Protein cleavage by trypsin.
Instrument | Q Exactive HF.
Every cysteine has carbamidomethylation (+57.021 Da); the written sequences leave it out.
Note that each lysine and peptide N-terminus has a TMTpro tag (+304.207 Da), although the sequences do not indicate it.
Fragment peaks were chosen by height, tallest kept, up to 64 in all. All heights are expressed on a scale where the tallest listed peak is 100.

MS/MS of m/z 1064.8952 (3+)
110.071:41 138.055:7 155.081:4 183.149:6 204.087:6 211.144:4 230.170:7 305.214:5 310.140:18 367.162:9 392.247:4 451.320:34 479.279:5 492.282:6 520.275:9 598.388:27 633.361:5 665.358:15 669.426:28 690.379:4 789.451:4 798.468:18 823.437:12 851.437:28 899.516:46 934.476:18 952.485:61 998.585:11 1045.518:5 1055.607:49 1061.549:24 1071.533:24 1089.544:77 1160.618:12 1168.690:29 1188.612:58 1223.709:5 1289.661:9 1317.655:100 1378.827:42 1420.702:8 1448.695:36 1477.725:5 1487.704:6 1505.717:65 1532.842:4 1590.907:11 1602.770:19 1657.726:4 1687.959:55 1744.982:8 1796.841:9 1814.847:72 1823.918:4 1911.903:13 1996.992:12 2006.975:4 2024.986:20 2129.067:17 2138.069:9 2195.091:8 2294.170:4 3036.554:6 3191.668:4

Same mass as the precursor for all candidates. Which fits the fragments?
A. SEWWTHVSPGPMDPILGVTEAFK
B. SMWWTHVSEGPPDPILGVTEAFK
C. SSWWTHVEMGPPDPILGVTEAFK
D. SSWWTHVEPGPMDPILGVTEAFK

SSWWTHVEMGPPDPILGVTEAFK (C). b and y ions matched in the spectrum: 17 for A, 22 for B, 29 for C and 23 for D.

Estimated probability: 0.99
Assignments:
- 451.320: y1
- 598.388: y2
- 669.426: y3
- 798.468: y4
- 899.516: y5
- 998.585: y6
- 1055.607: y7
- 1168.690: y8
- 1378.827: y10
- 1590.907: y12
- 1687.959: y13
- 1744.982: y14
- 392.247: b1
- 479.279: b2
- 665.358: b3
- 851.437: b4
- 952.485: b5
- 1089.544: b6
- 1188.612: b7
- 1317.655: b8
- 1448.695: b9
- 1505.717: b10
- 1602.770: b11
- 1814.847: b13
- 1911.903: b14
- 2024.986: b15
- 2138.069: b16
- 2195.091: b17
- 2294.170: b18
- 934.476: b5-H2O
- 1071.533: b6-H2O
- 1487.704: b10-H2O
- 1796.841: b13-H2O
- 2006.975: b15-H2O
- 823.437: a4
- 1061.549: a6
- 1160.618: a7
- 1289.661: a8
- 1420.702: a9
- 1477.725: a10
- 1996.992: a15
- 155.081: internal GP
- 183.149: internal PI-CO
- 211.144: internal PI
- 310.140: internal PPD
- 367.162: internal GPPD
- 520.275: internal PPDPI
- 633.361: internal PPDPIL
- 110.071: Imm-H
- 305.214: cleaved tag